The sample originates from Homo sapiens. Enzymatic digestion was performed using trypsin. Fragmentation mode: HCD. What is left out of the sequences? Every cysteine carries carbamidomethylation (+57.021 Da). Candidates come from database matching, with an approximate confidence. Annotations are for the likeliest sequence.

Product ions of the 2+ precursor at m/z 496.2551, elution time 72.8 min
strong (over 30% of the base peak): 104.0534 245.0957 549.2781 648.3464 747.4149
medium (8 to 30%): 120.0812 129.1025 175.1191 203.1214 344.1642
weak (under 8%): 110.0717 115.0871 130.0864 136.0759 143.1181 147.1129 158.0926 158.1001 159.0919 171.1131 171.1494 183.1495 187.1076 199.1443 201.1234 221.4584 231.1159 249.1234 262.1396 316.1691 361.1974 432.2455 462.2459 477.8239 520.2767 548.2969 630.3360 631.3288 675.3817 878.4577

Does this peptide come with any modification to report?
Modified: yes (acetylation on the N-terminus).

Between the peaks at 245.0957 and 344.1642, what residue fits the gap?
gap=99.0685; residue=valine (V); residue mass=99.0684

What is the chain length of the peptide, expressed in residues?
A total of 8 residues.

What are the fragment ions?
175.1191 = y(1) | 361.1974 = y(2) | 462.2459 = y(3) | 549.2781 = y(4) | 648.3464 = y(5) | 747.4149 = y(6) | 878.4577 = y(7) | 245.0957 = b(2) | 344.1642 = b(3) | 158.0926 = y(1)-NH3 | 630.3360 = y(5)-H2O | 316.1691 = a(3) | 171.1494 = internal VV-CO | 187.1076 = internal VS | 199.1443 = internal VV | 203.1214 = internal MV-CO | 231.1159 = internal MV | 104.0534 = imm. M | 159.0919 = imm. W

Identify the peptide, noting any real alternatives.
  (+42.01)-AMVVSTWR, probability 0.99

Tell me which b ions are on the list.
b2 and b3.

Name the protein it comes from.
COUP transcription factor 2 (NR2F2, P24468), residues 2 to 9.

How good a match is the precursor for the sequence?
A theoretical m/z of 496.2551 puts the error at 0.0 ppm.